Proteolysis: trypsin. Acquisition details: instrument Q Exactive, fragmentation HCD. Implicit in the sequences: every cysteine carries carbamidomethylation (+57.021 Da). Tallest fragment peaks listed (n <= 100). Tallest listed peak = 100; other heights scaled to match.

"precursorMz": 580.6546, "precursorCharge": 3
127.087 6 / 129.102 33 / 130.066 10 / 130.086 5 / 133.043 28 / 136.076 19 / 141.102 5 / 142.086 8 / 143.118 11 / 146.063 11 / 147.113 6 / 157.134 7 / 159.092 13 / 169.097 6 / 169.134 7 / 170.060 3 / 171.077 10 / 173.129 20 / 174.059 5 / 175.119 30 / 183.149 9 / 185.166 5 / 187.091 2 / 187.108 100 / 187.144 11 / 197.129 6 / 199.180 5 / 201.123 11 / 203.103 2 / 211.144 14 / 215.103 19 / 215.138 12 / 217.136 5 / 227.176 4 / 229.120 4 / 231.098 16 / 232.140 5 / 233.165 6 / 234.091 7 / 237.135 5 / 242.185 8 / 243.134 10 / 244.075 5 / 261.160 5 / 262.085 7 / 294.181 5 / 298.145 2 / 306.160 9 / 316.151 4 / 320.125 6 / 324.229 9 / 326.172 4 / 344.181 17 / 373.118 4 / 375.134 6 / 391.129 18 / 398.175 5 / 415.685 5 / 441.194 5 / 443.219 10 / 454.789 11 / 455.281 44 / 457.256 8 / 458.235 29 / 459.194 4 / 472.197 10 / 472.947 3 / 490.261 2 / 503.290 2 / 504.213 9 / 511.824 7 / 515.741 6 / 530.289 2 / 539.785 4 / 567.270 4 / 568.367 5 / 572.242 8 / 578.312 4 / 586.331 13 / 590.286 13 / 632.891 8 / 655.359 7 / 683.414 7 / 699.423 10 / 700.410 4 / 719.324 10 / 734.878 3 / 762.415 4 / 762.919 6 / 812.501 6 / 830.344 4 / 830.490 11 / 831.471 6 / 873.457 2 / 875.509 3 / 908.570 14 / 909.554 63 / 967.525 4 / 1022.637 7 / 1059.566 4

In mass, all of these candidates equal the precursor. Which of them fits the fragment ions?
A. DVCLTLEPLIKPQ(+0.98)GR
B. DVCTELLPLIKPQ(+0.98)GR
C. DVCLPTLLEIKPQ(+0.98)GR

Choose B, DVCTELLPLIKPQ(+0.98)GR.

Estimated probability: 98%
Matched peaks:
175.119,y1
232.140,y2
458.235,y4
586.331,y5
699.423,y6
812.501,y7
909.554,y8
455.281,y8^2+
1022.637,y9
511.824,y9^2+
568.367,y10^2+
632.891,y11^2+
683.414,y12^2+
215.103,b2
375.134,b3
187.108,a2
324.229,internal LLP
326.172,internal TEL-H2O
344.181,internal TEL
373.118,internal CTE-H2O
391.129,internal CTE
504.213,internal CTEL
133.043,immonium C(cam)